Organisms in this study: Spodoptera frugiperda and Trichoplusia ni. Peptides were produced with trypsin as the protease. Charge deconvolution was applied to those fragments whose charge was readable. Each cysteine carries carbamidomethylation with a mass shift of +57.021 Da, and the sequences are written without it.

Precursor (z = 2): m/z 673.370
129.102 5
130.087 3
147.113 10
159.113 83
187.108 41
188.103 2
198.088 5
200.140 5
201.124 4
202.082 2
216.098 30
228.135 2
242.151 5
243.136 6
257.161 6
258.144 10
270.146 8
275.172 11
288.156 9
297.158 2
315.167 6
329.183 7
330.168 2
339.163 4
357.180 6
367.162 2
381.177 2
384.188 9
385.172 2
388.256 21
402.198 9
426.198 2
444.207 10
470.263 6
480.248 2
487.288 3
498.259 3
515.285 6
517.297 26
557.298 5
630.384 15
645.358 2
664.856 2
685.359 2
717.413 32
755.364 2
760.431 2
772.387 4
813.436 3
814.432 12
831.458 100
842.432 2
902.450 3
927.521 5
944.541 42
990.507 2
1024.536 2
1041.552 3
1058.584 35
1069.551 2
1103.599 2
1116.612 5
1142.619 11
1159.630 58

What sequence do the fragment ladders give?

The neutral mass of the precursor (m/z 673.370, 2+) is 1344.725 Da.

y-ion ladder, read starting at the C-terminus, from H2O plus a proton (19.018):
y1 147.113: +128.095 = K
y2 275.172: +128.059 = Q
y3 388.256: +113.084 = L/I
y4 517.297: +129.041 = E
y5 630.384: +113.087 = L/I
y6 717.413: +87.029 = S
y7 831.458: +114.045 = N
y8 944.541: +113.083 = L/I
y9 1058.584: +114.043 = N
y10 1159.630: +101.046 = T
Step from the final y ion to the whole peptide (MH+): 186.10 = a gap that may be S + V (this step gives no order)

The b series is read from the N-terminus and starts from a proton (1.007):
b2 187.108: +186.101 = a gap that may be S + V (this step gives no order)
b3 288.156: +101.048 = T
b4 402.198: +114.042 = N
b5 515.285: +113.087 = L/I

What the steps support is [gap 186.101]TNLNSLELQK; they leave the rest open. Mass does not tell L from I, so L stands for either.

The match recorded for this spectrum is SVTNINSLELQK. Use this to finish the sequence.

The gap of 186.101 is SV, calculated 186.100.
The peptide's calculated mass is 1344.725 Da.

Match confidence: 99%
Peak labels: y7 at 831.458, a2 at 159.113, y10 at 1159.630, y8 at 944.541, b2 at 187.108, y9 at 1058.584, y6 at 717.413, int TN at 216.098, y4 at 517.297, y3 at 388.256, y5 at 630.384, y7-NH3 at 814.432, y2 at 275.172, y10-NH3 at 1142.619, int NSLE at 444.207, y1 at 147.113, y2-NH3 at 258.144, b4-H2O at 384.188, b3 at 288.156, b4 at 402.198, b3-H2O at 270.146, int TNI at 329.183, b5 at 515.285, y2-H2O at 257.161, int LE at 243.136, int VTN at 315.167, int LQ at 242.151, y1-H2O at 129.102, int NI-CO at 200.140, int TN-H2O at 198.088, y8-NH3 at 927.521, int VT at 201.124, a5 at 487.288, b5-NH3 at 498.259, y1-NH3 at 130.087, y9-NH3 at 1041.552, int NI at 228.135, int VTN-H2O at 297.158, precursor-NH3^2 at 664.856, int SLE at 330.168, int NS at 202.082, int TN-CO at 188.103, b4-NH3 at 385.172